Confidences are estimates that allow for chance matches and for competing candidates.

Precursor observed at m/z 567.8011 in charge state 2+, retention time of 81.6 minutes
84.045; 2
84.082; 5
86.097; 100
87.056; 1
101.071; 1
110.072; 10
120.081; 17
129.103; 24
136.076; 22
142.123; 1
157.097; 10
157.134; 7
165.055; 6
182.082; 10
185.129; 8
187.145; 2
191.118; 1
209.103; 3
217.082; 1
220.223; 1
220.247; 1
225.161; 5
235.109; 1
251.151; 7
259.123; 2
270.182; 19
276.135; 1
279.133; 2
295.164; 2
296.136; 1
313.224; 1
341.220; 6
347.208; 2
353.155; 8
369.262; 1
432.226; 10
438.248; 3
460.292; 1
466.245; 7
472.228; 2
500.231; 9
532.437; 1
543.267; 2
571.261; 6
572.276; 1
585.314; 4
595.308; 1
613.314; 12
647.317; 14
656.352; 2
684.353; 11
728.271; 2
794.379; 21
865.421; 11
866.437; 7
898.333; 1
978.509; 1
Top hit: GVIAFGSAHLY, probability 99%
Formula: C54H79N13O14; Calculated monoisotopic mass: 1133.5869 Da; Precursor error: +0.6 ppm; Explained intensity: 74%; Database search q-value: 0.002; Protein match: GPI inositol-deacylase (PGAP1, Q75T13); Residues the ladder does not order: G1-V2, G6-A8
Peaks accounted for: 86.10 is immonium L/I | 110.07 is immonium H | 120.08 is immonium F | 129.10 is a2 | 136.08 is immonium Y | 157.10 is b2 | 157.13 is internal IA-CO | 182.08 is y1 | 185.13 is internal IA | 209.10 is internal AH | 251.15 is internal HL | 270.18 is b3 | 276.14 is internal AFG | 295.16 is y2 | 296.14 is internal SAH | 313.22 is a4 | 341.22 is b4 | 353.16 is internal GSAH | 432.23 is y3 | 647.32 is y6 | 794.38 is y7 | 865.42 is y8 | 978.51 is y9

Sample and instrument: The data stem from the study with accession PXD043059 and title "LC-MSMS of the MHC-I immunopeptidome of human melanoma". Sample source (organism): Homo sapiens. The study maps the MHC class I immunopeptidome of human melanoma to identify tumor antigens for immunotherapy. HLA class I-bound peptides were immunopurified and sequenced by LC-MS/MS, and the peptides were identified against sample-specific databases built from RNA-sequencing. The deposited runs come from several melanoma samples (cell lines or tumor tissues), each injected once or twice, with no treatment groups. Sample details: extract: MHC class I immunoprecipitated peptides. Digestion: none; peptides measured without protease treatment. Instrument of acquisition: orbitrap.